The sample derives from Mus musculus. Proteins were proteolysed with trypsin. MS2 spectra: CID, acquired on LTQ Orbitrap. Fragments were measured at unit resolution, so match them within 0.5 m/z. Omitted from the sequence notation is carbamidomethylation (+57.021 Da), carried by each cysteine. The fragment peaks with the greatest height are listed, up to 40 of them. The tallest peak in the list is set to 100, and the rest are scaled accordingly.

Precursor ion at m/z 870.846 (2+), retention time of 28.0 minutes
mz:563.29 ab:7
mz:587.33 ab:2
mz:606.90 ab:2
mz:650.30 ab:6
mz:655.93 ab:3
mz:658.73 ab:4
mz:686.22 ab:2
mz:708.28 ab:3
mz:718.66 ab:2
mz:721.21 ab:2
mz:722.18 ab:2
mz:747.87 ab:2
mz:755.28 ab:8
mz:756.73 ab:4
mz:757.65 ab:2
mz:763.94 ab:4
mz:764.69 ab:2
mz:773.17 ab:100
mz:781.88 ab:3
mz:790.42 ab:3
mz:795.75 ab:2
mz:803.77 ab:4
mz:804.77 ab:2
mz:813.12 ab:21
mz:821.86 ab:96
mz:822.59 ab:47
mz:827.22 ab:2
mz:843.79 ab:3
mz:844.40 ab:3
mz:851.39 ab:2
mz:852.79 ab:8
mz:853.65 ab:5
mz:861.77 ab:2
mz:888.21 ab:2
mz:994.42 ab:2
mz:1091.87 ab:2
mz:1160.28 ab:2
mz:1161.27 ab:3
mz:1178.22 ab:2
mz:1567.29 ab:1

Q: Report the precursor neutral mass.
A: 1739.677 Da. Working: subtract the proton mass 1.00728 from the m/z, then multiply by 2.

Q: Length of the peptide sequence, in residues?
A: 15 amino acid residues.

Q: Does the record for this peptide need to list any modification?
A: Yes. Mods: phosphorylation on S7 and phosphorylation on S8.

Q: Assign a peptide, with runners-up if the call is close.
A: LDSDRVS[+79.9663]S[+79.9663]ASSTAER, high

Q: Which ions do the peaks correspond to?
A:
821.86	parent-H3PO4++
755.28	b7-H3PO4
563.29	y5
650.30	y6
756.73	y13++
655.93	y11++
790.42	y8-H3PO4
1161.27	b10-NH3
686.22	b6
888.21	y8
721.21	y7
1178.22	b10
1160.28	b10-H2O

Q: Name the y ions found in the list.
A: y5, y6, y7, y8, y11 and y13.

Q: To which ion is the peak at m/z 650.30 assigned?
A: You are looking at y6 at m/z 650.30, which corresponds to the last 6 residues (SSTAER), charge 1+.

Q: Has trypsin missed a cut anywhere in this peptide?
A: 1 missed: after R5.

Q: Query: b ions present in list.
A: b6 and b10.